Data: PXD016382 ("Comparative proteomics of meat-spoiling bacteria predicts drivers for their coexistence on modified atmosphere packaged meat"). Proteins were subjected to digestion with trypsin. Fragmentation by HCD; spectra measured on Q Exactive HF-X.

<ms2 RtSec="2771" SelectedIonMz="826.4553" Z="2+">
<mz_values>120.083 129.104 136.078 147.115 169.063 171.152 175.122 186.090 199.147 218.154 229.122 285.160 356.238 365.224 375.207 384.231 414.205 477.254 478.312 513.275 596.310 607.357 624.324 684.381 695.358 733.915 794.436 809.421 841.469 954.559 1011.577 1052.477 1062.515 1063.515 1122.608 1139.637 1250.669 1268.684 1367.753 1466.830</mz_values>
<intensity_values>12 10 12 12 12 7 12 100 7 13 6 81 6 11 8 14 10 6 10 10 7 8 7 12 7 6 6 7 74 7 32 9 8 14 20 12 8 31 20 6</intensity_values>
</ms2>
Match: GQVVEQGLPHELFAK
Confidence: secure
PTMs: none
Mass error: +14.0 ppm
Explained intensity: 87%
Order not fixed by the main ion series: G1-Q2, P9-H10
Explained peaks: 147.115 y1, 218.154 y2, 365.224 y3, 478.312 y4, 607.357 y5, 841.469 y7, 954.559 y8, 1011.577 y9, 1139.637 y10, 1268.684 y11, 1367.753 y12, 684.381 y12²⁺, 1466.830 y13, 733.915 y13²⁺, 186.090 b2, 285.160 b3, 384.231 b4, 513.275 b5, 129.104 y1-H2O, 1122.608 y10-NH3, 1250.669 y11-H2O, 169.063 b2-NH3, 356.238 a4, 171.152 int(VV-CO), 199.147 int(VV), 229.122 int(VE), 414.205 int(VEQG), 477.254 int(LPHE), 624.324 int(PHELF), 695.358 int(PHELFA), 120.083 imm. F